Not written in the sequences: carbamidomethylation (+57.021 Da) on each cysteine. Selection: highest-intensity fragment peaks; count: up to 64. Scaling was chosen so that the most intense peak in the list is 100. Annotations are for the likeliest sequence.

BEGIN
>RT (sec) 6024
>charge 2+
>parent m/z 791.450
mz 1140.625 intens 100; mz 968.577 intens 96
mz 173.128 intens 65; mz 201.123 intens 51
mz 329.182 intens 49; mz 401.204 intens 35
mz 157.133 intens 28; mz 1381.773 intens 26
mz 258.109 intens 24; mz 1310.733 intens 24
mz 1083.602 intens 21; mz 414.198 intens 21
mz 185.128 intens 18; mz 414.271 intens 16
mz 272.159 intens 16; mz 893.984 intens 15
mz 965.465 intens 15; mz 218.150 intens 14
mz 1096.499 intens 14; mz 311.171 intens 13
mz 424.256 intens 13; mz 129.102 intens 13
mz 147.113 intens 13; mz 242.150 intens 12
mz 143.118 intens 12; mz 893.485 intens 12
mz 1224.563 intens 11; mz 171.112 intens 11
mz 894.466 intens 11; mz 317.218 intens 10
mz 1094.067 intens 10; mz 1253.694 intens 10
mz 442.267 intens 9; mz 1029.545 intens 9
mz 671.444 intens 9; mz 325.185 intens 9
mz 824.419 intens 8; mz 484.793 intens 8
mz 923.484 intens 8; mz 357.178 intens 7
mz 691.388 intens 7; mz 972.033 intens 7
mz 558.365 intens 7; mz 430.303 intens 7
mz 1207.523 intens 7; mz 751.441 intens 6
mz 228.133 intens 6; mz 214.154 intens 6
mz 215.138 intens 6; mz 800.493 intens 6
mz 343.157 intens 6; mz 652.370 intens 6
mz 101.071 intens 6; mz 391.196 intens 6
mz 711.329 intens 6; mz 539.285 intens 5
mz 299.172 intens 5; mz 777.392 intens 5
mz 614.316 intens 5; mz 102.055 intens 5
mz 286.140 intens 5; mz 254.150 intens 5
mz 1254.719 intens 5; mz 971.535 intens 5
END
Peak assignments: 147.113 = y1 +K, 218.150 = y2 +A, 317.218 = y3 +V, 430.303 = y4 +L, 558.365 = y5 +Q, 671.444 = y6 +L, 800.493 = y7 +E, 968.577 = y9 +PA, 484.793 = y9(2+), 1083.602 = y10 +D, 1140.625 = y11 +G, 1310.733 = y13 +GI, 1381.773 = y14 +A, 691.388 = y14(2+), 201.123 = b2 +TV, 272.159 = b3 +A, 329.182 = b4 +G, 442.267 = b5 +I, 614.316 = b7 +GD, 129.102 = y1-H2O, 254.150 = b3-H2O, 311.171 = b4-H2O, 424.256 = b5-H2O, 173.128 = a2, 414.271 = a5, 143.118 = internal VA-CO, 171.112 = internal VA, 214.154 = internal LQ-CO, 228.133 = internal VAG, 242.150 = internal LQ, 286.140 = internal IGD, 299.172 = internal AGIG, 539.285 = internal PAELQ, 652.370 = internal PAELQL, 101.071 = imm Q, 102.055 = imm E
Candidate peptides:
1. TVAGIGDPAELQLVAK | confident, 99%
Mods: none
Elemental formula: C70H120N18O23
Calculated monoisotopic mass: 1580.8774 Da
Observed mass: 1580.885 Da
Probably mixed in: ADAVQMAEDVATMTK (2+), giving 258.109 = b3, 357.178 = b4, 965.465 = y9, 1096.499 = y10, 1224.563 = y11

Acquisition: Proteins were subjected to digestion with trypsin. MS/MS on Orbitrap Exploris 480, fragmentation by HCD.